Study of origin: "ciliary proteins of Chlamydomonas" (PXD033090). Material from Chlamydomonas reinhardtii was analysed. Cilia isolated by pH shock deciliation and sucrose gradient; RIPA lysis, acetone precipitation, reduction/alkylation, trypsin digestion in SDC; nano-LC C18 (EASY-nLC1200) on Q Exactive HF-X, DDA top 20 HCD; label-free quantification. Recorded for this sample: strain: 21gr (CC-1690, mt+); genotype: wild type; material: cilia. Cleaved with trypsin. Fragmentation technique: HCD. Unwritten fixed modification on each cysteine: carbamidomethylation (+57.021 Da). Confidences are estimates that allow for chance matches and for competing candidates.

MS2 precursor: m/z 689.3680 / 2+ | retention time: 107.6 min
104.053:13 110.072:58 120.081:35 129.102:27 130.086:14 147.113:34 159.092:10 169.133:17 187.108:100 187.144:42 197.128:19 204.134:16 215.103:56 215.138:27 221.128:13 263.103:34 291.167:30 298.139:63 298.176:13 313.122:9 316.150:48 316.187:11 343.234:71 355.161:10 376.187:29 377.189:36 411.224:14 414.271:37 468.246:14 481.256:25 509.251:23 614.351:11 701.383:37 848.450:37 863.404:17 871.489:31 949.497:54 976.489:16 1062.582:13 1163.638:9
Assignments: 147.11 (y1 +K), 343.23 (y3 +PV), 414.27 (y4 +A), 614.35 (y6 +AE), 701.38 (y7 +S), 848.45 (y8 +F), 949.50 (y9 +T), 1062.58 (y10 +L), 1163.64 (y11 +T), 215.10 (b2 +DV), 316.15 (b3 +T), 129.10 (y1-H2O), 130.09 (y1-NH3), 298.14 (b3-H2O), 411.22 (b4-H2O), 187.11 (a2), 169.13 (int. PV-CO), 187.14 (int. TL-CO), 197.13 (int. PV), 215.14 (int. TL), 298.18 (int. TLT-H2O), 316.19 (int. TLT), 120.08 (immonium F)
Best match: DVTLTFSAEAPVK - 0.99
Formula: C62H100N14O21
Mass error: +2.0 ppm
Bonds covered: 9 of 12
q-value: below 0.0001
Source protein: Uncharacterized protein (CHLRE_01g025400v5, A0A2K3E6E5)
Observed mass: 1376.721 Da